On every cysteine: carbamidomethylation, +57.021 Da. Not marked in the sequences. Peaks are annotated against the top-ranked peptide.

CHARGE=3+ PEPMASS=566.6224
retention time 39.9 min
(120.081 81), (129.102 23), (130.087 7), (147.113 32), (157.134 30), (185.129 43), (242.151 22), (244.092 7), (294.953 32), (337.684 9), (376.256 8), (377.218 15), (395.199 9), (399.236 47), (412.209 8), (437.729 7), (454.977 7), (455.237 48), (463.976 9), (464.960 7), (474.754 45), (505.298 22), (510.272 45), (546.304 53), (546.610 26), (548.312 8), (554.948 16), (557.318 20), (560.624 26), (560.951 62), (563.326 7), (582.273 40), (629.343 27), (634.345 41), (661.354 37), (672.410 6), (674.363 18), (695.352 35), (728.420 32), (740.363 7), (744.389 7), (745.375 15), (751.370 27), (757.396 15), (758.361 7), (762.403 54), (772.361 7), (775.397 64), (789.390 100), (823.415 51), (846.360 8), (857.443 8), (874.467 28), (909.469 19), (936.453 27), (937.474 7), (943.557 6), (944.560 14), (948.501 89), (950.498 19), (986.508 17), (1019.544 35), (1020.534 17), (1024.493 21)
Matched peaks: 147.113 y1, 376.256 y3, 505.298 y4, 634.345 y5, 762.403 y6, 909.469 y7, 455.237 y7^2+, 1024.493 y8, 399.236 b3, 546.304 b4, 674.363 b5, 337.684 b5^2+, 789.390 b6, 395.199 b6^2+, 936.453 b7, 129.102 y1-18, 130.087 y1-17, 744.389 y6-18, 745.375 y6-17, 772.361 b6-17, 560.624 p-18^3+, 560.951 p-17^3+, 244.092 int. QD, 120.081 immonium F
What it could be:
#1 REIFQDFQEETKK, probability 99%
PTMs: none | Formula: C75H116N20O25 | Monoisotopic mass: 1696.8420 Da | Explained intensity: 44% | From protein: La-related protein 1B (LARP1B, Q659C4)

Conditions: The biological material was derived from Homo sapiens. Digestion was done with trypsin. Ion dissociation was performed by HCD.